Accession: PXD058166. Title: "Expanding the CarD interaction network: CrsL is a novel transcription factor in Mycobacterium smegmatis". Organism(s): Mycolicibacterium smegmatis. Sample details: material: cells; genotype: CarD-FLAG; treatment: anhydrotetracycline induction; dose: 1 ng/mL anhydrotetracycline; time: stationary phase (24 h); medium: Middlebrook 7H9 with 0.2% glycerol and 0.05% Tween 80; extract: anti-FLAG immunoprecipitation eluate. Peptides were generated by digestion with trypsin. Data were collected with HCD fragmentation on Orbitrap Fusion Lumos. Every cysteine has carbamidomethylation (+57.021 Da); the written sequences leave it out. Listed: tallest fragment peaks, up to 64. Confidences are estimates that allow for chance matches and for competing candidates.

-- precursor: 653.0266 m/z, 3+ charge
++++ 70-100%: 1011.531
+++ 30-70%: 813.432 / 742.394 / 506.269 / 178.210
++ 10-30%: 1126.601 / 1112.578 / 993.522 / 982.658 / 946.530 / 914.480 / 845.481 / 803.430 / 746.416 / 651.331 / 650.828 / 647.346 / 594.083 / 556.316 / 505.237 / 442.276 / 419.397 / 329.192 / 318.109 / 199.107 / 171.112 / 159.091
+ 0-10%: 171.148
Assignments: 159.091 -> immonium W, 171.112 -> IG internal, 199.107 -> TP internal, 329.192 -> y(3), 442.276 -> y(4), 505.237 -> NYQV internal, 506.269 -> y(9) 2+, 556.316 -> y(5), 647.346 -> b(5), 742.394 -> y(6), 746.416 -> b(6), 813.432 -> y(7), 845.481 -> b(7), 914.480 -> y(8), 946.530 -> b(8), 993.522 -> y(9)-H2O, 1011.531 -> y(9), 1112.578 -> y(10)
Best candidate: IKNYQVVTPTAWNIGPR
Probability correct: 0.99
Modifications: none; Molecular formula: C90H141N25O24; Calculated monoisotopic mass: 1956.0581 Da; Source protein: Hydrogenase-2, large subunit (hybC, A0QUM7); Taxon: Mycolicibacterium smegmatis; Precursor neutral mass: 1956.058 Da; Order taken from the database: I1-Q5, G15-R17